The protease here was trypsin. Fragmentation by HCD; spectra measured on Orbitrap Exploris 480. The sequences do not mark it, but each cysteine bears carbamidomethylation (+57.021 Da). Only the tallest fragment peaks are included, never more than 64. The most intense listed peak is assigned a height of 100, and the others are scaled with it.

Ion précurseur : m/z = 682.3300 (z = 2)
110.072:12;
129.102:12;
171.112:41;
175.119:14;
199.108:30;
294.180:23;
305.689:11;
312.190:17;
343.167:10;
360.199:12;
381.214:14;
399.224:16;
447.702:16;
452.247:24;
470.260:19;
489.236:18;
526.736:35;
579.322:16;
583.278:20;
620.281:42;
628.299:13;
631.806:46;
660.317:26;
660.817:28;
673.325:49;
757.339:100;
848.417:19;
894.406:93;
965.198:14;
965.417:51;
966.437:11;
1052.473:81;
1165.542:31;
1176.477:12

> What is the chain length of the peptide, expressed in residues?
A total of 12 residues.

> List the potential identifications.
{"TPLSAHHMENAR": "99%"}

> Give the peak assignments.
110.07 (Imm-H), 171.11 (a2), 175.12 (y1), 199.11 (b2), 294.18 (b3-18), 312.19 (b3), 343.17 (y3-17), 360.20 (y3), 381.21 (b4-18), 399.22 (b4), 447.70 (y7(2+)), 452.25 (b5-18), 470.26 (b5), 489.24 (y4), 526.74 (y9(2+)), 583.28 (y10(2+)), 620.28 (y5), 631.81 (y11(2+)), 673.33 (prec-18(2+)), 757.34 (y6), 894.41 (y7), 1052.47 (y9), 1165.54 (y10)

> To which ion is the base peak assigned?
m/z 757.339 corresponds to y6, i.e. the last 6 residues (HMENAR), charge 1+.

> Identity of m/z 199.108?
m/z 199.108 corresponds to b2, i.e. the first 2 residues (TP), charge 1+.

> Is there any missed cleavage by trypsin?
No missed cleavages.